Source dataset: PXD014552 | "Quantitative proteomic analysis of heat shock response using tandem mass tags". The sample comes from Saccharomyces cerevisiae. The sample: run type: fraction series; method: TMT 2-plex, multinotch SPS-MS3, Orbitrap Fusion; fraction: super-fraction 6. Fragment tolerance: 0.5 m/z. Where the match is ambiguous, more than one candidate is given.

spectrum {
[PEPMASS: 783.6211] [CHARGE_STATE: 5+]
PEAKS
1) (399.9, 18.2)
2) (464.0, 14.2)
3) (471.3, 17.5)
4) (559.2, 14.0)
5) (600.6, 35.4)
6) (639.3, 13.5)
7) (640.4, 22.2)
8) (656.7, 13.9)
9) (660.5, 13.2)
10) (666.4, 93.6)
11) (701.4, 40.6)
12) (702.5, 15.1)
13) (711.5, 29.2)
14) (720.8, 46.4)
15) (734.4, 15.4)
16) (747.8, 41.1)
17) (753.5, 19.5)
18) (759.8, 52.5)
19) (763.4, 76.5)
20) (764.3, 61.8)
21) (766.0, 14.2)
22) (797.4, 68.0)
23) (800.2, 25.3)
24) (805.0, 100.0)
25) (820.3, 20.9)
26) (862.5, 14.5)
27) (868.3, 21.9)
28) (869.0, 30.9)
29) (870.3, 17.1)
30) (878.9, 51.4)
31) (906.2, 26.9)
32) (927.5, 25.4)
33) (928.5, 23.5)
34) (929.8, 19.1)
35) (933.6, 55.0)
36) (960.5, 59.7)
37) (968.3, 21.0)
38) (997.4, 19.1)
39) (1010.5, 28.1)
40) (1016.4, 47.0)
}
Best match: [TMT6plex]-GLVSDPAGSDALNVLK[TMT6plex]YFDYNVFHVPTC[Carbamidomethyl]K[TMT6plex]
Chance of being right: 0.99
Chemical formula: C171[13C]12H280N39[15N]3O50S; Precursor mass error: -0.0 ppm; Matched intensity: 35%; From protein: Hydroxymethylglutaryl-CoA synthase (ERG13, P54839); Measured neutral mass: 3913.069 Da; Stretches of unproven order: G1-D5, P6-D10, N13-V14, K16-F18, D19-V25, P26-K29
Explained peaks: 471.3 [a3]; 701.4 [b5]; 702.5 [b5 isotope]; 734.4 [y4]; 759.8 [y14^3+]; 763.4 [b14^2+]; 797.4 [y15^3+]; 805.0 [y11^2+]; 820.3 [b15^2+]; 868.3 [y17^3+]; 906.2 [y18^3+]; 929.8 [y19^3+]